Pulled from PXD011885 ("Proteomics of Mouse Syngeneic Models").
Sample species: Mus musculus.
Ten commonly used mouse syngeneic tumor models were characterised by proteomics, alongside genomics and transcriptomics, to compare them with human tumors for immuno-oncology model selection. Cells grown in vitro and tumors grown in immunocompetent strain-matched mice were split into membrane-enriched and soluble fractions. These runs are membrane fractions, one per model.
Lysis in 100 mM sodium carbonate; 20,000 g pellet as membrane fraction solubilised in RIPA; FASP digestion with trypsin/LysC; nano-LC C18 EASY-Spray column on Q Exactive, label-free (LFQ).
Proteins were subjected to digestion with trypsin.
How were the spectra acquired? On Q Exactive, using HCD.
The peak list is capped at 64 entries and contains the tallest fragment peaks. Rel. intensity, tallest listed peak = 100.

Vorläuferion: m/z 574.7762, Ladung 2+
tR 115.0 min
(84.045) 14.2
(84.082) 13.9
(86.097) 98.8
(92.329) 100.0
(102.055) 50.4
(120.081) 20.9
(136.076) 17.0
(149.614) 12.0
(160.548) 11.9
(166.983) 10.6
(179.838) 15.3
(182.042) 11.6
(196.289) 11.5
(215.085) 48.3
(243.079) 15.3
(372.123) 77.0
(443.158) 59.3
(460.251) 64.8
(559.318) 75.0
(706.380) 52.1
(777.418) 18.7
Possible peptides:
1. C[+39.9949]VEAFVEVGR [leaning, 75%]
Peak annotations: 460.25 is y4, 559.32 is y5, 706.38 is y6, 777.42 is y7, 243.08 is b2, 372.12 is b3, 443.16 is b4, 215.09 is a2, 84.05 is imm(E-H2O), 102.06 is imm(E), 120.08 is imm(F)